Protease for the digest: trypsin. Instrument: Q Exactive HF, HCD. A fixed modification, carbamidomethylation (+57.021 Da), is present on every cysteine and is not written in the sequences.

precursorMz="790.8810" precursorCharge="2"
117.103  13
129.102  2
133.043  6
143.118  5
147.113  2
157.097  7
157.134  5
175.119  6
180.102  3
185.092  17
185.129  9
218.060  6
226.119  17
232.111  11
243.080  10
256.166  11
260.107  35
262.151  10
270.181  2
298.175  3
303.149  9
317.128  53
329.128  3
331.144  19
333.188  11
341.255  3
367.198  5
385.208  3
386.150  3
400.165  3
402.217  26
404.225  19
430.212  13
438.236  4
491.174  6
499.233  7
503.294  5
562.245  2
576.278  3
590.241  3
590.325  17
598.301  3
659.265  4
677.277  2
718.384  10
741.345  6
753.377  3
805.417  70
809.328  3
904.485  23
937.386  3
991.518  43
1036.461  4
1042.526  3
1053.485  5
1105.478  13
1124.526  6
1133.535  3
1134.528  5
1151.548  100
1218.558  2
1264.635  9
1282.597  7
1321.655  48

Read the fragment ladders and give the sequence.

Given a precursor m/z of 790.8810 and a charge of 2+, the neutral mass equals 1579.747 Da.

y series read C-terminus first; origin at water plus a proton (19.018):
y1 175.119: +156.101 = R
y2 262.151: +87.032 = S
y3 333.188: +71.037 = A
y4 404.225: +71.037 = A
y5 503.294: +99.069 = V
y6 590.325: +87.031 = S
y7 718.384: +128.059 = Q
y8 805.417: +87.033 = S
y9 904.485: +99.068 = V
y10 991.518: +87.033 = S
y11 1151.548: +160.030 = C(+57.02)
y12 1264.635: +113.087 = L/I
y13 1321.655: +57.020 = G
From: last y ion; to: whole peptide (MH+); difference: 259.10 = possibly C(+57.02) + V, or M + Q (order not shown)

b ions in order from the N-terminus, measured from a proton (1.007):
b2 260.107: +259.100 = possibly C(+57.02) + V, or M + Q (order not shown)
b3 317.128: +57.021 = G
b4 430.212: +113.084 = L/I
b5 590.241: +160.029 = C(+57.02)
b6 677.277: +87.036 = S

Sequence with mass gaps: <259.100>GLCSVSQSVAASR. Mass does not tell L from I, so L stands for either.

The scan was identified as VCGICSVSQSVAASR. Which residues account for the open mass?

VC[+57.0215] accounts for the 259.100 gap (calc. 259.099).
The whole peptide comes to 1579.745 Da, against 1579.747 measured.

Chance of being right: 99%
Peak identities: [(1151.548, "y11"), (805.417, "y8"), (317.128, "b3"), (1321.655, "y13"), (991.518, "y10"), (260.107, "b2"), (402.217, "a4"), (904.485, "y9"), (404.225, "y4"), (331.144, "int CGI"), (590.325, "y6"), (430.212, "b4"), (333.188, "y3"), (232.111, "a2"), (262.151, "y2"), (718.384, "y7"), (1264.635, "y12"), (133.043, "imm. C(cam)"), (175.119, "y1"), (218.060, "int CG"), (491.174, "int CGIC"), (741.345, "y14^2"), (503.294, "y5"), (1134.528, "y11-NH3"), (659.265, "b6-H2O"), (576.278, "y11^2"), (1133.535, "y11-H2O"), (590.241, "b5"), (677.277, "b6"), (562.245, "a5")]